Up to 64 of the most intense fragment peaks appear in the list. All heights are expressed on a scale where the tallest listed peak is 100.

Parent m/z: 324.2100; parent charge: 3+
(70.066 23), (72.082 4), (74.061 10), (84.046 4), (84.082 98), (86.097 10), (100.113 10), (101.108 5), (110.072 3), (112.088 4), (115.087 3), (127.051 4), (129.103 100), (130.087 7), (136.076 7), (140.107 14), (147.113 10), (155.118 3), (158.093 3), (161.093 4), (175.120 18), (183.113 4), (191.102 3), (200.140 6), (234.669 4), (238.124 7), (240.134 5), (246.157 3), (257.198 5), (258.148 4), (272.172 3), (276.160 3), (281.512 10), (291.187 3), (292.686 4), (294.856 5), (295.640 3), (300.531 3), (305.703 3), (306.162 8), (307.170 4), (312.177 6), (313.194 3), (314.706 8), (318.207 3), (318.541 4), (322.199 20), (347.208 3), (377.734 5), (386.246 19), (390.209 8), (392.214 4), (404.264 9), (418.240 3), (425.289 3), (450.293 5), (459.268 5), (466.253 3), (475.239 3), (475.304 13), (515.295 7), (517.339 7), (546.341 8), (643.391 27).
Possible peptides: {"AKKPAATRK": "confident"}
Calculated monoisotopic mass: 969.6083 Da | Precursor mass error: -0.2 ppm | Intensity explained: 65% | Backbone bonds with an ion: 7 of 8 | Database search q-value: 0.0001 | Species: Homo sapiens
Identified fragments: P immonium (70.066) | y1^2+ (74.061) | K-NH3 immonium (84.082) | K immonium (101.108) | R-NH3 immonium (112.088) | y1-H2O (129.103) | y1-NH3 (130.087) | y1 (147.113) | b2-NH3 (183.113) | b2 (200.140) | PAA internal (240.134) | y8^3+ (300.531) | y6-H2O^2+ (313.194) | parent-H2O^3+ (318.207) | parent-H2O^3+ iso1 (318.541) | y6^2+ (322.199) | y7-NH3^2+ (377.734) | y7^2+ (386.246) | y3 (404.264) | b4 (425.289) | y8^2+ (450.293) | y4 (475.304) | y5 (546.341) | y6 (643.391)

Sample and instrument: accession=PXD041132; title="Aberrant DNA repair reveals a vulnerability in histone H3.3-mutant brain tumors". Source species: Homo sapiens. Recorded for this sample: strain: U2OS; material: cells (histone gel bands from total extract). Enzymatic digestion was performed using trypsin. Fragment spectra were generated by HCD and measured on Q Exactive HF.